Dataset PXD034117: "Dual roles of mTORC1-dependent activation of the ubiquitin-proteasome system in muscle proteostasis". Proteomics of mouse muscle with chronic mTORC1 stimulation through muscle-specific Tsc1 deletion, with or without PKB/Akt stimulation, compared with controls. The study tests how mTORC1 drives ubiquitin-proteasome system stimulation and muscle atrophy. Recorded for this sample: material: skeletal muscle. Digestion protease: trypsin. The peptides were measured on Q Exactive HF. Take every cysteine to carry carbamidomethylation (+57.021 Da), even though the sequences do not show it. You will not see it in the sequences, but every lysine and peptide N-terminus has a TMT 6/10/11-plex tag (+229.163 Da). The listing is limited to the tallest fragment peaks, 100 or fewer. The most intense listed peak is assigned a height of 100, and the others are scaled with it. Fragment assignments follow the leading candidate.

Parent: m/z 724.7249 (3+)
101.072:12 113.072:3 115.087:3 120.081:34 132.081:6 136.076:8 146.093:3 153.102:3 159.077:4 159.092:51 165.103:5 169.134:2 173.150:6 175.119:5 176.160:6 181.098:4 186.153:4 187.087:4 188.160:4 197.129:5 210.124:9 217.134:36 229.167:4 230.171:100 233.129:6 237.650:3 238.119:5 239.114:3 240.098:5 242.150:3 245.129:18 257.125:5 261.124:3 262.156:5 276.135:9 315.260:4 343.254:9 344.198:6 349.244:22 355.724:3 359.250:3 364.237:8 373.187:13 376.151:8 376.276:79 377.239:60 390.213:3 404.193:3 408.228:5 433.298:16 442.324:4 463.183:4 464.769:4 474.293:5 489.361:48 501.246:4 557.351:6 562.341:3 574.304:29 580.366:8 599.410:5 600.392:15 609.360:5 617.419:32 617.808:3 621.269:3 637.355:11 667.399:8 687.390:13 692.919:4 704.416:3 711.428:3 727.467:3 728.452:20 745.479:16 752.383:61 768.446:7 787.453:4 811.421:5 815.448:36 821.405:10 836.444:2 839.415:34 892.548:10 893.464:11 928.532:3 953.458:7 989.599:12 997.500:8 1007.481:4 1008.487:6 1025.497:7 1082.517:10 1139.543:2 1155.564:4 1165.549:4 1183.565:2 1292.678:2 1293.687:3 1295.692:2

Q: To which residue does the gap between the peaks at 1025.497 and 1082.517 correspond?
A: They sit 57.020 apart, and that matches glycine (G) (residue mass 57.021).

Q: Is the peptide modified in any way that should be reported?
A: No.

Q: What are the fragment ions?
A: 101.072 immonium Q | 120.081 immonium F | 136.076 immonium Y | 159.077 internal GT | 159.092 immonium W | 217.134 internal PF-CO | 230.171 intact tag | 233.129 internal PY-CO | 242.150 internal QL | 245.129 internal PF | 257.125 internal QQ | 261.124 internal PY | 276.135 internal FQ | 349.244 a1+ | 359.250 y1-NH3+ | 373.187 internal PFQ | 376.151 internal PYD | 376.276 y1+ | 377.239 b1+ | 404.193 internal FQQ | 463.183 internal PYDS | 474.293 b2+ | 489.361 y2+ | 501.246 internal PFQQ | 599.410 y3-H2O+ | 600.392 y3-NH3+ | 609.360 a3+ | 617.419 y3+ | 637.355 b3+ | 727.467 y4-H2O+ | 728.452 y4-NH3+ | 745.479 y4+ | 752.383 b4+ | 811.421 a5+ | 821.405 b5-H2O+ | 839.415 b5+ | 892.548 y5+ | 989.599 y6+ | 997.500 a6+ | 1007.481 b6-H2O+ | 1025.497 b6+ | 1082.517 b7+ | 1155.564 a8+ | 1165.549 b8-H2O+ | 1183.565 b8+

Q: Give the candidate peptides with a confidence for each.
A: FPYDSWGTPFQQLK
Reliability: confident, 99%

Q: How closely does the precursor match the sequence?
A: The theoretical value, m/z 724.7225, yields a relative error of +3.3 ppm.